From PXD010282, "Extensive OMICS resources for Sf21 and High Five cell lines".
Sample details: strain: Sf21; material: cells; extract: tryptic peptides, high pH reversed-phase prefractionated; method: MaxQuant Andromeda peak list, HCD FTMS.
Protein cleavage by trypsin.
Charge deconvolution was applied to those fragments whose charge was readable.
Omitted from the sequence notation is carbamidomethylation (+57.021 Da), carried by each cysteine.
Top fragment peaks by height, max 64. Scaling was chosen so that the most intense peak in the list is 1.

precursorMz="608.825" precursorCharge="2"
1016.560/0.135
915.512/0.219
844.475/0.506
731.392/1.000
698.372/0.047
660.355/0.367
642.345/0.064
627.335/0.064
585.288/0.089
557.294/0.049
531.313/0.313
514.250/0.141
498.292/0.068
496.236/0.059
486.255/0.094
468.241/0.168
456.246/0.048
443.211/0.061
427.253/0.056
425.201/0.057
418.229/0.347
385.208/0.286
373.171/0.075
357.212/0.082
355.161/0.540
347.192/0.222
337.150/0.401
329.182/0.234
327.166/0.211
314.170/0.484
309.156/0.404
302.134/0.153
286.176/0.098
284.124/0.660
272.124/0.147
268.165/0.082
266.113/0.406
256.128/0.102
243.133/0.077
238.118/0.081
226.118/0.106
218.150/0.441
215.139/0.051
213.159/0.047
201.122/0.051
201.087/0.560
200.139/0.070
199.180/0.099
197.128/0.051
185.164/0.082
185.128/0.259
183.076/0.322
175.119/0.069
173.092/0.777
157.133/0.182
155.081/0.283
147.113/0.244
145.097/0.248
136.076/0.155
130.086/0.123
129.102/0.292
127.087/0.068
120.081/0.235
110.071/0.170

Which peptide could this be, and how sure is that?
1. EATALAELAEAK, probability 0.99

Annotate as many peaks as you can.
731.392 y7; 173.092 a2; 284.124 b3-H2O; 201.087 b2; 355.161 b4-H2O; 844.475 y8; 314.170 int(LAE); 218.150 y2; 660.355 y6; 418.229 y4; 183.076 b2-H2O; 531.313 y5; 129.102 y1-H2O; 385.208 int(ALAE); 185.128 int(AL); 147.113 y1; 329.182 y3-H2O; 347.192 y3; 915.512 y9; 157.133 int(AL-CO); 468.241 b5-H2O; 302.134 b3; 272.124 int(AEA); 1016.560 y10; 130.086 y1-NH3; 286.176 int(TAL); 486.255 b5; 268.165 int(TAL-H2O); 357.212 int(ATAL); 243.133 int(EL); 373.171 b4; 200.139 y2-H2O; 642.345 y6-H2O; 443.211 int(ELAE); 427.253 int(LAEL); 215.139 int(EL-CO); 201.122 y2-NH3; 557.294 b6

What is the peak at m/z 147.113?
It is y1 at m/z 147.113: the last residue (K), charge 1+.